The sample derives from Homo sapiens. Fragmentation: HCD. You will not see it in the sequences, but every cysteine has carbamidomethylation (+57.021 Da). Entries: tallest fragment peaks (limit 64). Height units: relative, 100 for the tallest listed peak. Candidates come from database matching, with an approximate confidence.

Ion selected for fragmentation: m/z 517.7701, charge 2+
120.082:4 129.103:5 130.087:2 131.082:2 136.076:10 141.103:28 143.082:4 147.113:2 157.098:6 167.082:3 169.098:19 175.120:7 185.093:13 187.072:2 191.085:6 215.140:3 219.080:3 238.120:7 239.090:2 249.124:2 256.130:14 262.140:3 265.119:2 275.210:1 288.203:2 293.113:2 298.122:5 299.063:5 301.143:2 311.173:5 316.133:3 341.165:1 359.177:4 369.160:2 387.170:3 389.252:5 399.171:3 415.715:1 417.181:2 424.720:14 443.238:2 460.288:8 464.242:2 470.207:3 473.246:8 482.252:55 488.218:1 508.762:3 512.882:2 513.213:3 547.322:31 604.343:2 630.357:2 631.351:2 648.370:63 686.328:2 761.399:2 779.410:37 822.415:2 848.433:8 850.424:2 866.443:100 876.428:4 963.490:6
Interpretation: APSMTSATLR [99%]
Modifications: none | Chemical formula: C42H75N13O15S | Error: +2.9 ppm | Backbone bonds with an ion: 9 of 9 | Species: Homo sapiens | Measured neutral mass: 1033.526 Da
Annotation: a2 at 141.10; internal-PS-CO at 157.10; internal-PS-H2O at 167.08; b2 at 169.10; y1 at 175.12; internal-PS at 185.09; internal-SM-CO at 191.09; internal-TL at 215.14; internal-SM at 219.08; b3-H2O at 238.12; b3 at 256.13; y2 at 288.20; internal-PSM-H2O at 298.12; internal-PSM at 316.13; a4 at 359.18; b4-H2O at 369.16; b4 at 387.17; y3 at 389.25; internal-PSMT at 417.18; y8-H2O 2+ at 424.72; y4 at 460.29; b5-H2O at 470.21; y9-H2O 2+ at 473.25; y9 2+ at 482.25; b5 at 488.22; precursor-H2O 2+ at 508.76; y5 at 547.32; y6-H2O at 630.36; y6 at 648.37; y7-H2O at 761.40; y7 at 779.41; y8-H2O at 848.43; y8 at 866.44; y9 at 963.49